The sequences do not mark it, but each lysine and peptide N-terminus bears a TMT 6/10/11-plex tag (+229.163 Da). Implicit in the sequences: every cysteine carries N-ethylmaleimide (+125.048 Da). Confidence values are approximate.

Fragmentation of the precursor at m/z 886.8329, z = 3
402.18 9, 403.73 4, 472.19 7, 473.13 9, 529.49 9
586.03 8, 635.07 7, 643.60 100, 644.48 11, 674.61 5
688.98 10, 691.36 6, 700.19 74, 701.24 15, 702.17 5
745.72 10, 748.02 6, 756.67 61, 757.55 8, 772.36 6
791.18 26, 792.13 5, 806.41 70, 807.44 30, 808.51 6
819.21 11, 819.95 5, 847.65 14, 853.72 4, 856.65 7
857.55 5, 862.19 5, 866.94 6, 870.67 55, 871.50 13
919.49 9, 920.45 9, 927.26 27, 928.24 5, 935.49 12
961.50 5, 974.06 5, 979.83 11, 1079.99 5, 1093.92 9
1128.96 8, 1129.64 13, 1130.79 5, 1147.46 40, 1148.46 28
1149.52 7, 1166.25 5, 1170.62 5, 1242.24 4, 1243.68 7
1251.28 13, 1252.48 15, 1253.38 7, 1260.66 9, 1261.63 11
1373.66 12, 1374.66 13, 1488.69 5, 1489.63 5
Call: VKQENLDLICIPTSFQAR, probability 99%
Elemental formula: C113[13C]8H198N28[15N]2O34S
Calculated monoisotopic mass: 2657.4617 Da
Precursor mass error: +5.7 ppm
Share of listed intensity explained: 60%
Cleavages seen: 8 of 17
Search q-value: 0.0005
From protein: Ribose-5-phosphate isomerase (Rpia, P47968)
Position in protein: 112-129
Taxon: Mus musculus
Observed mass: 2657.477 Da
Order taken from the database: V1-E4, P12-R18
Explained peaks:
402.18 9 (unassigned), 403.73 4 (y(7)++), 472.19 7 (b(4)++), 473.13 9 (unassigned), 529.49 9 (b(5)++)
586.03 8 (b(6)++), 635.07 7 (unassigned), 643.60 100 (b(7)++), 644.48 11 (unassigned), 674.61 5 (unassigned)
688.98 10 (unassigned), 691.36 6 (y(6)-H2O), 700.19 74 (b(8)++), 701.24 15 (unassigned), 702.17 5 (unassigned)
745.72 10 (unassigned), 748.02 6 (unassigned), 756.67 61 (b(9)++), 757.55 8 (unassigned), 772.36 6 (unassigned)
791.18 26 (unassigned), 792.13 5 (unassigned), 806.41 70 (y(7)), 807.44 30 (y(7) isotope), 808.51 6 (unassigned)
819.21 11 (unassigned), 819.95 5 (unassigned), 847.65 14 (unassigned), 853.72 4 (unassigned), 856.65 7 (unassigned)
857.55 5 (unassigned), 862.19 5 (unassigned), 866.94 6 (unassigned), 870.67 55 (b(10)++), 871.50 13 (unassigned)
919.49 9 (y(8)), 920.45 9 (unassigned), 927.26 27 (b(11)++), 928.24 5 (unassigned), 935.49 12 (unassigned)
961.50 5 (unassigned), 974.06 5 (unassigned), 979.83 11 (unassigned), 1079.99 5 (unassigned), 1093.92 9 (unassigned)
1128.96 8 (unassigned), 1129.64 13 (unassigned), 1130.79 5 (unassigned), 1147.46 40 (y(9)), 1148.46 28 (y(9) isotope)
1149.52 7 (unassigned), 1166.25 5 (unassigned), 1170.62 5 (b(6)), 1242.24 4 (unassigned), 1243.68 7 (unassigned)
1251.28 13 (unassigned), 1252.48 15 (unassigned), 1253.38 7 (unassigned), 1260.66 9 (y(10)), 1261.63 11 (unassigned)
1373.66 12 (y(11)), 1374.66 13 (unassigned), 1488.69 5 (y(12)), 1489.63 5 (y(12) isotope)

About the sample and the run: Sample source (organism): Mus musculus. The proteins were cleaved with trypsin. The spectra come from LTQ Orbitrap Velos, and fragmentation was by CID. Fragments were measured at unit resolution, so match them within 0.5 m/z.